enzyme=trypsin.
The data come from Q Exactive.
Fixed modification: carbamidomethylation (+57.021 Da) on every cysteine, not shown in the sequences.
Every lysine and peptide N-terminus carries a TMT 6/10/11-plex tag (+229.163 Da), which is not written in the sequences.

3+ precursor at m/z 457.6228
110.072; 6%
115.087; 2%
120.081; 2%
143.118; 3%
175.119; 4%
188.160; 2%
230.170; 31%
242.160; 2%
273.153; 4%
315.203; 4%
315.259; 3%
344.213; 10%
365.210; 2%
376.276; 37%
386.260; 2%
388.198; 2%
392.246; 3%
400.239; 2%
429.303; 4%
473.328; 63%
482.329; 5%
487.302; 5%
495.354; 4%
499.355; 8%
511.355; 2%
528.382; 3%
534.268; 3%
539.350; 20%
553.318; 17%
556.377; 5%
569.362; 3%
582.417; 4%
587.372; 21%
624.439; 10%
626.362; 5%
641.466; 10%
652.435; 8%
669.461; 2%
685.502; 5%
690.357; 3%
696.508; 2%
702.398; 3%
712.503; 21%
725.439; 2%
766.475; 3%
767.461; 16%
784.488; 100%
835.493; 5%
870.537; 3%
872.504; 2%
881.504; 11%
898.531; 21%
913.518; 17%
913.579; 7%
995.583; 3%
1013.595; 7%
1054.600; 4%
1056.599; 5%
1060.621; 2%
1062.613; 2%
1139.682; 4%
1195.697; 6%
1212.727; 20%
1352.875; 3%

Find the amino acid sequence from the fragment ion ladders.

The precursor at m/z 457.6228 with charge 3+ has a neutral mass of 1369.847 Da.

The y series is read from the C-terminus and starts from water plus a proton (19.018):
y1 376.276: +357.258 = K(+229.16)
y2 473.328: +97.052 = P
y3 587.372: +114.044 = N
y4 702.398: +115.026 = D
y6 872.504: +170.106 = perhaps A + V, or G + L/I (order unknown)
End of the y ladder to MH+: 498.35 = perhaps L/I + R, after taking off the terminal +229.16 (order unknown)

b series, N-terminal end first, starting from the mass of a proton (1.007):
b2 499.355: +498.348 = perhaps L/I + R, after taking off the terminal +229.16 (order unknown)
b3 556.377: +57.022 = G
b4 669.461: +113.084 = L/I
b5 784.488: +115.027 = D
b6 898.531: +114.043 = N
b7 995.583: +97.052 = P
Mass difference, last b ion to MH+ minus H2O: 357.26 = K(+229.16)

That gives [498.348]GLDNPK; these steps do not settle the rest. Mass does not tell L from I, so L stands for either.

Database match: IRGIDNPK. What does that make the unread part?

Gap 498.348 -> (tmt)-IR (498.348)
The peptide's calculated mass is 1369.845 Da.

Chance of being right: 0.99
Fragment ions: 230.17 -> whole tag | 315.26 -> a1 | 376.28 -> y1 | 473.33 -> y2 | 482.33 -> b2-NH3 | 499.36 -> b2 | 528.38 -> a3 | 539.35 -> b3-NH3 | 556.38 -> b3 | 569.36 -> y3-H2O | 587.37 -> y3 | 641.47 -> a4 | 652.44 -> b4-NH3 | 669.46 -> b4 | 702.40 -> y4 | 766.48 -> b5-H2O | 767.46 -> b5-NH3 | 784.49 -> b5 | 870.54 -> a6 | 872.50 -> y6 | 881.50 -> b6-NH3 | 898.53 -> b6 | 995.58 -> b7